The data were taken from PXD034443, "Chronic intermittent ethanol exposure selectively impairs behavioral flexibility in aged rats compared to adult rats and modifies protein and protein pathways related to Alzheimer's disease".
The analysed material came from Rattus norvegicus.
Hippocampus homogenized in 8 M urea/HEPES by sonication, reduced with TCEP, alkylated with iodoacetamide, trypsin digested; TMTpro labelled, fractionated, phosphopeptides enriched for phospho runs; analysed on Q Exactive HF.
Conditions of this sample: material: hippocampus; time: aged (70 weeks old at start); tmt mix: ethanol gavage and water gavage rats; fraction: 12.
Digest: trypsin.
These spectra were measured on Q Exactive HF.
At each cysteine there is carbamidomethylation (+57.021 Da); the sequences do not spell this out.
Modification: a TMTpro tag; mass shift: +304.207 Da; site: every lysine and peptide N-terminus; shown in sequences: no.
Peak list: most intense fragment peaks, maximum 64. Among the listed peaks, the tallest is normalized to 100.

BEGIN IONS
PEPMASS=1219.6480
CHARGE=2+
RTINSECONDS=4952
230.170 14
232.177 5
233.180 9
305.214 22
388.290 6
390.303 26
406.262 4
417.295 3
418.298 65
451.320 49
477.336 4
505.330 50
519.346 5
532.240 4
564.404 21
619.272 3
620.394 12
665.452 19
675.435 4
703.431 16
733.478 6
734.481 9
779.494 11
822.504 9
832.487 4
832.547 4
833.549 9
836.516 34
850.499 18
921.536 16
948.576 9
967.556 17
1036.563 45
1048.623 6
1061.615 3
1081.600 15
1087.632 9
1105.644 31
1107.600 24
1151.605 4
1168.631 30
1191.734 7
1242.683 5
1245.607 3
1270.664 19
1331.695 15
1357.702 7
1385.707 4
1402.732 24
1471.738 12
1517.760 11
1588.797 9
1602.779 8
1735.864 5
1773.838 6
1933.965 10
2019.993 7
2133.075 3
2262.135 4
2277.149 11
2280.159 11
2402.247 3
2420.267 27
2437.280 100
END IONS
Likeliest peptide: ISPTFADAYSNMGNTLK - confident, 99%
Formula: C96[13C]14H174N22[15N]4O33S; Monoisotopic mass: 2437.2808 Da; Mass error: +0.2 ppm; Intensity explained: 66%; Backbone bonds with an ion: 15 of 16; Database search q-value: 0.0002; Protein match: UDP-N-acetylglucosamine--peptide N-acetylglucosaminyltransferase 110 kDa subunit (Ogt, P56558); Residues: 380-396; Species: Rattus norvegicus
Peak assignments: 418.298 -> b1+; 505.330 -> b2+; 451.320 -> y1+; 1036.563 -> b7+; 836.516 -> y5+; 1168.631 -> y8+; 390.303 -> a1+; 1402.732 -> y10+; 1107.600 -> b8+; 305.214 -> intact tag; 564.404 -> y2+; 665.452 -> y3+; 1270.664 -> b9+; 850.499 -> b5+; 967.556 -> y6+; 921.536 -> b6+; 703.431 -> b4+; 1331.695 -> y9+; 1081.600 -> y7+; 1471.738 -> b11+; 779.494 -> y4+; 1517.760 -> y11+; 1933.965 -> y15+; 822.504 -> a5+; 1588.797 -> y12+; 1602.779 -> b12+; 1357.702 -> b10+; 1773.838 -> b14+; 1735.864 -> y13+; 477.336 -> a2+; 532.240 -> int(PTFAD); 1151.605 -> y8-NH3+; 832.487 -> b5-H2O+; 1385.707 -> y10-NH3+; 675.435 -> a4+